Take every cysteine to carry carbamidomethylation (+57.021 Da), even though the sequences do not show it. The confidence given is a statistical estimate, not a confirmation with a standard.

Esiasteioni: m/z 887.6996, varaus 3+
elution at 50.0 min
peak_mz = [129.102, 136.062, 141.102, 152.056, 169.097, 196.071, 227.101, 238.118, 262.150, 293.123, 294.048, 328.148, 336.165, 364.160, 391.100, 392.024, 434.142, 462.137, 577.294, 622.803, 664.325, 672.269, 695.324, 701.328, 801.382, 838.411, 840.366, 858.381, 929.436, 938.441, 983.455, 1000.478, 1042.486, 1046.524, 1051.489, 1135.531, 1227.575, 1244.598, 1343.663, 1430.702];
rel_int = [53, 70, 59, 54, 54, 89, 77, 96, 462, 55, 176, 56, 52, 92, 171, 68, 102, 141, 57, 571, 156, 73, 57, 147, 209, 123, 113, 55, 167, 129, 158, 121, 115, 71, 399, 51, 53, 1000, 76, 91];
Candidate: S[+79.9663]GS[+79.9663]PAPETTNESVPFAQHSSLDSR
Est. probability: 99%
PTMs: phosphorylation on S1 and phosphorylation on S3; Monoisotopic mass: 2660.0793 Da; Precursor error: -0.9 ppm; Matched intensity: 78%; Backbone bonds with an ion: 12 of 23; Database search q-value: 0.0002; Taxon: Homo sapiens; Observed mass: 2660.077 Da; Order not shown by the fragments: S1-S3, P4-A5, P6-E7, T8-E11, P14-F15, S20-D22, S23-R24
Fragment ions: 1244.598 -> y11 | 622.803 -> y11++ | 262.150 -> y2 | 1051.489 -> y19++ | 801.382 -> y7 | 294.048 -> b3-H3PO4 | 391.100 -> b4-H3PO4 | 929.436 -> y8 | 983.455 -> y9-NH3 | 664.325 -> y6 | 462.137 -> b5-H3PO4 | 938.441 -> y17++ | 1000.478 -> y9 | 1042.486 -> y19-H2O++ | 1430.702 -> y13 | 227.101 -> internal PE | 1343.663 -> y12 | 392.024 -> b3 | 141.102 -> internal PA-CO | 577.294 -> y5 | 328.148 -> internal PET | 169.097 -> internal PA | 1227.575 -> y11-NH3 | 1135.531 -> y21++

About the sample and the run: The origin of the sample is Homo sapiens. Experimental condition: material: cancer cell line. For digestion, trypsin was used. Recorded on Q Exactive Plus.